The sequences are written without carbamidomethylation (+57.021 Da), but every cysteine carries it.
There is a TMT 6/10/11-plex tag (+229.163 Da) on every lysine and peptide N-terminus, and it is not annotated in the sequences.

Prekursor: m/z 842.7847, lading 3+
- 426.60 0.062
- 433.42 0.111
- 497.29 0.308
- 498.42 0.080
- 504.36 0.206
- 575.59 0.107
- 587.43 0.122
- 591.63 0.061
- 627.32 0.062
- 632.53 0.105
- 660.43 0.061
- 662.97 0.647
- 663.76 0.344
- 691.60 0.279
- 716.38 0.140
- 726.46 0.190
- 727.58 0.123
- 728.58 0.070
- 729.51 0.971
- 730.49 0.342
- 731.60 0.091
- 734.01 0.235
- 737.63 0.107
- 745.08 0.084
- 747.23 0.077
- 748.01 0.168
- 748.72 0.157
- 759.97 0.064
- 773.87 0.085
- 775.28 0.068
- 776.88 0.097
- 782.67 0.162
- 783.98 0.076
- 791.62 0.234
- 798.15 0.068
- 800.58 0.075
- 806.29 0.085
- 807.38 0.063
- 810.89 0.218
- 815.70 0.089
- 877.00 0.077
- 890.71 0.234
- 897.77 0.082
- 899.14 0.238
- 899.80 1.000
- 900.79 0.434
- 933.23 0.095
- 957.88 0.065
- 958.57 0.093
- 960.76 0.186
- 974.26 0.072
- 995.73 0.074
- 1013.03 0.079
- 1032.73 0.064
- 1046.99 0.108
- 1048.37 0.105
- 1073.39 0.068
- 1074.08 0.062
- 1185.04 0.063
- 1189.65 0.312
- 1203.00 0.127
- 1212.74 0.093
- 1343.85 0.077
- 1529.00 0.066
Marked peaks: 433.42: y2 +GK, 504.36: y3 +A, 575.59: y4 +A, 632.53: y5 +G, 729.51: y6 +P, 1032.73: y9 +STD, 587.43: b1 +K, 716.38: b2 +E, 662.97: b7++, 691.60: b8++ +G, 748.01: b9++ +L, 791.62: b10++ +S, 899.80: b12++ +TD, 782.67: b10-H2O++, 890.71: b12-H2O++, 730.49: y6 isotope
Top hit: KEGSWYDGLSTDPGAAGK (almost certain)
PTMs: only the fixed ones | Molecular formula: C104[13C]12H179N24[15N]3O35 | Monoisotopic mass: 2525.3371 Da | Matched intensity: 46% | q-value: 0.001

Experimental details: Taxonomy: Pelagomonas calceolata. The study examines how the marine pelagophyte Pelagomonas calceolata acclimates to combined iron and light limitation. Cultures grown at high or low light and iron replete, deplete, or iron-resupplied were sampled at day and night for TMT-labelled proteomics, pooled into five TMT 10-plex sets with internal reference channels and fractionated by high-pH chromatography. Recorded for this sample: strain: CCMP1756; material: cells; medium: Aquil synthetic seawater; mixed conditions: iron replete, deplete and resupply at high and low light, day and night, plus pooled reference; fraction: 10. Protein digestion was performed with trypsin. Which instrument and fragmentation? LTQ Orbitrap Velos and CID. Fragments were measured at unit resolution, so match them within 0.5 m/z.